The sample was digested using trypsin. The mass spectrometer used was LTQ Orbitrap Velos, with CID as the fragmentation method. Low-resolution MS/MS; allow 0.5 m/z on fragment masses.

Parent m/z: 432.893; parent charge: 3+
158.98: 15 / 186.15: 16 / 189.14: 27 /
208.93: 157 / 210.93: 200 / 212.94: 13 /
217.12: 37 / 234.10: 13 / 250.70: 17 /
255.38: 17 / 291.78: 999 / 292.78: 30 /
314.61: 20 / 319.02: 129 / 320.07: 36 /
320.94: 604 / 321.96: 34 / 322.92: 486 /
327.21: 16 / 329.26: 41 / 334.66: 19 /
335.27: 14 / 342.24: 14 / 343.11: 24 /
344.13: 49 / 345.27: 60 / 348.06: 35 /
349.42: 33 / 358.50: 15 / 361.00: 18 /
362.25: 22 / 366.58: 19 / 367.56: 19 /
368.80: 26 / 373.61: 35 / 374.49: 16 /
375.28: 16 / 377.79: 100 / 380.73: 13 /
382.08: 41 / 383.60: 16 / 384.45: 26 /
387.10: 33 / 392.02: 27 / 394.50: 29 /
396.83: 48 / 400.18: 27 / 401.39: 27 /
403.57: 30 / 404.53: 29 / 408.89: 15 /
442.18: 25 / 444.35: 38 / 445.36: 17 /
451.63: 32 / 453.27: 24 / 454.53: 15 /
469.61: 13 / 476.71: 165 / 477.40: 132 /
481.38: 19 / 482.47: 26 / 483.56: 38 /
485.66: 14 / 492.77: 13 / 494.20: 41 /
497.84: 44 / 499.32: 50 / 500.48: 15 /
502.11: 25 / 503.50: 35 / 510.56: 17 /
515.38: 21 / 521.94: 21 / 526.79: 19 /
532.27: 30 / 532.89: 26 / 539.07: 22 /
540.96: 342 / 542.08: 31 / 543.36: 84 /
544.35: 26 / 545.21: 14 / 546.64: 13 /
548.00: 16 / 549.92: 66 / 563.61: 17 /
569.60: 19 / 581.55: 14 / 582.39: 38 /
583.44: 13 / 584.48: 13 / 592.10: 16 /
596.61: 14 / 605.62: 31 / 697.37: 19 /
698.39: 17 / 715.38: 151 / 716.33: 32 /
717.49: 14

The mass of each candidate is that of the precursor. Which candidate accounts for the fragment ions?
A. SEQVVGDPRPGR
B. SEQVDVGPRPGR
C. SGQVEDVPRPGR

Option A, SEQVVGDPRPGR.

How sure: 99%
Fragment assignments:
m/z 329.26: y3 +PGR
m/z 377.79: y7(2+)
m/z 476.71: y9(2+) +VV
m/z 540.96: y10(2+) +Q
m/z 217.12: b2 +SE
m/z 345.27: b3 +Q
m/z 444.35: b4 +V
m/z 543.36: b5 +V
m/z 715.38: b7 +GD
m/z 189.14: a2
m/z 291.78: y5(2+) or b6-H2O(2+)
m/z 544.35: b5 M+1
m/z 716.33: b7 M+1